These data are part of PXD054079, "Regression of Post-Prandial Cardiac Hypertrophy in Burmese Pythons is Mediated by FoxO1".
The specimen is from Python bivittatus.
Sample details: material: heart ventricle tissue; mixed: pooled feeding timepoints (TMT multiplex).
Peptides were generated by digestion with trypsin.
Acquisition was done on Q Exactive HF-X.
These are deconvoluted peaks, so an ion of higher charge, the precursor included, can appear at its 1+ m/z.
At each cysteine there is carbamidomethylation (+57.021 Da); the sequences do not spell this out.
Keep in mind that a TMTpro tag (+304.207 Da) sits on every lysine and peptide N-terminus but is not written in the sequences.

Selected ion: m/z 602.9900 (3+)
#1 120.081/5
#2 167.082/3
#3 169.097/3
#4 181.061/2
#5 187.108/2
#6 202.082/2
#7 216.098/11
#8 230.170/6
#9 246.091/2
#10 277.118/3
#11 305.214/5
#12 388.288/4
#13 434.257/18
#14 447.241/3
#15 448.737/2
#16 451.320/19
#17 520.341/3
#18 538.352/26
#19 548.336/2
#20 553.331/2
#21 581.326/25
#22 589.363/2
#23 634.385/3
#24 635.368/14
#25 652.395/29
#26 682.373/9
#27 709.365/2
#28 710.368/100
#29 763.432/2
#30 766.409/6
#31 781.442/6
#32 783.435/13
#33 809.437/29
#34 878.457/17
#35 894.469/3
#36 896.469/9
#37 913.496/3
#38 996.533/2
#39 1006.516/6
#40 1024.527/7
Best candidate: EFEVSQMNSK
Match probability: 0.99
Modified residues: only the fixed ones | Precursor error: +0.2 ppm | Explained intensity: 93% | Bond coverage: 9 of 9 | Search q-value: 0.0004 | From protein: Myosin heavy chain, cardiac muscle isoform isoform X3 (LOC103050634, A0A9F2QWV4) | Position in protein: 1174-1183 | Organism: Python bivittatus | Observed mass: 1805.948 Da | Residues whose order the peaks leave open: none
Marked peaks:
120.081 → imm. F
169.097 → int VS-H2O
187.108 → int VS
202.082 → int NS
216.098 → int SQ
246.091 → int MN
277.118 → int FE
305.214 → tag ion
434.257 → b1
447.241 → y5-H2O^2
451.320 → y1
520.341 → y2-H2O
538.352 → y2
553.331 → a2
581.326 → b2
634.385 → y3-H2O
635.368 → y3-NH3
652.395 → y3
682.373 → a3
710.368 → b3
766.409 → y4-NH3
781.442 → a4
783.435 → y4
809.437 → b4
878.457 → b5-H2O
894.469 → y5-NH3
896.469 → b5
996.533 → a6
1006.516 → b6-H2O
1024.527 → b6